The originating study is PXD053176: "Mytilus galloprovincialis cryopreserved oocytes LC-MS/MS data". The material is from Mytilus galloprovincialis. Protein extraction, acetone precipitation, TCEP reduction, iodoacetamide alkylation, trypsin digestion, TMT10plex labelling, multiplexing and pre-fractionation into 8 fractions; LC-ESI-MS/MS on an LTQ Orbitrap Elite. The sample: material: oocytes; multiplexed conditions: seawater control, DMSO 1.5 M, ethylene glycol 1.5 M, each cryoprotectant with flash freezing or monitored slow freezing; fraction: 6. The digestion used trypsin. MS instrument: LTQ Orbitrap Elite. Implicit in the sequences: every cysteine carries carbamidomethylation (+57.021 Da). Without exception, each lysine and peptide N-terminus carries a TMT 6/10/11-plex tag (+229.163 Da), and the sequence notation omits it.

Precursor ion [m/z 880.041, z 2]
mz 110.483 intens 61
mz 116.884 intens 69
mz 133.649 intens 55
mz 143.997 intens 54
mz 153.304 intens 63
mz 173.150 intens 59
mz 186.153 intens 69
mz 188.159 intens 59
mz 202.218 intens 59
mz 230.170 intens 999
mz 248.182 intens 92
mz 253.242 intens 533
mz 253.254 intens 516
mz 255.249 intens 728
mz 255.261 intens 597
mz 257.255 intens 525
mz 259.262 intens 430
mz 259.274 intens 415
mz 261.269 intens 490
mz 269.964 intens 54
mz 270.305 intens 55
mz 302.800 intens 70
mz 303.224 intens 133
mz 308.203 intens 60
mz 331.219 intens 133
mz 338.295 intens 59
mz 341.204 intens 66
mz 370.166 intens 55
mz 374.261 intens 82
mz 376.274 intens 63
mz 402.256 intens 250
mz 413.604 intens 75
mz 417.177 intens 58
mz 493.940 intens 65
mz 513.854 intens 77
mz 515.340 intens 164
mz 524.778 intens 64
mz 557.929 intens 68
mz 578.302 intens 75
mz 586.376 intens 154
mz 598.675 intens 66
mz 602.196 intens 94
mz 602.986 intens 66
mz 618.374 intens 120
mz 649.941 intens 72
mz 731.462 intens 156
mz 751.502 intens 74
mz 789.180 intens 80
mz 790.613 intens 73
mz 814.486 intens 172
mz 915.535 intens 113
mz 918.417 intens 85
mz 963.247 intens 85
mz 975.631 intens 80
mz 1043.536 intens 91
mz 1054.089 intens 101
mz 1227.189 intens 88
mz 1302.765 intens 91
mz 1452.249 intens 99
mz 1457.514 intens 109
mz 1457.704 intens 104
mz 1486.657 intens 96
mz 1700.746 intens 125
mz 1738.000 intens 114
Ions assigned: {"y1": 376.274, "y3": 618.374, "y4": 731.462, "b1": 331.219, "b2": 402.256, "b3": 515.340, "b4": 586.376, "b6": 814.486, "b7": 915.535, "a1": 303.224, "a2": 374.261, "intact tag": 230.170}
Interpretation: TAIAIDTIINQK [99%]
Molecular formula: C73[13C]8H141N17[15N]2O23
Theoretical neutral mass: 1758.0657 Da
Matched intensity: 25%
Bond coverage: 9 of 11
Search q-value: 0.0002
Organism: Mytilus galloprovincialis
Observed mass: 1758.067 Da
Residues whose order the peaks leave open: I5-D6, N10-Q11